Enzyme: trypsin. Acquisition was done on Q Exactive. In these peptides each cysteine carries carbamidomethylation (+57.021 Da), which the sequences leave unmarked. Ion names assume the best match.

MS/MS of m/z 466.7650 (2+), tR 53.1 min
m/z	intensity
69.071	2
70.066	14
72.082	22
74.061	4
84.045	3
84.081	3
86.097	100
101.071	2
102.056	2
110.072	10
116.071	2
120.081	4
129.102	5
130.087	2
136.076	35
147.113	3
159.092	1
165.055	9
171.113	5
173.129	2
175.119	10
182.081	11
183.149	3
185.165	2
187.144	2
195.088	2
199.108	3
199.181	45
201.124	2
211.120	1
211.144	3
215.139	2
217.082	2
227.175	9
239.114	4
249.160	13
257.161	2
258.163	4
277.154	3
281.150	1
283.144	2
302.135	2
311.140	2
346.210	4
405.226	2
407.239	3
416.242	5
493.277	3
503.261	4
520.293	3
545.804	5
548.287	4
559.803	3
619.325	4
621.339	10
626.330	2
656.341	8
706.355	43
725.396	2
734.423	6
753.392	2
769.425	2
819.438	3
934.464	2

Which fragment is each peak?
{"immonium P": 70.066, "a(1)": 74.061, "immonium L/I": 86.097, "a(2)": 171.113, "y(1)": 175.119, "b(2)": 199.108, "y(7)-H2O++": 407.239, "y(7)++": 416.242, "y(4)-NH3": 503.261, "y(4)": 520.293, "y(5)": 621.339, "y(6)": 734.423}

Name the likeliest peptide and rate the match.
- TPLTMTIR - almost certain

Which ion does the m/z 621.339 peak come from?
The peak at m/z 621.339 is assigned to y(5), which represents the last 5 residues (TMTIR), charge 1+.

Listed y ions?
y1, y4, y5, y6 and y7.

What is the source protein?
Efflux RND transporter periplasmic adaptor subunit (F7D13_16430, A0ABX6ENH8, Methylocystis rosea), residues 82 to 89 (other genes whose proteins hold it: 1).

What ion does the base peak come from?
The ion immonium L/I gives the peak at m/z 86.097; it corresponds to the immonium ion of leucine or isoleucine.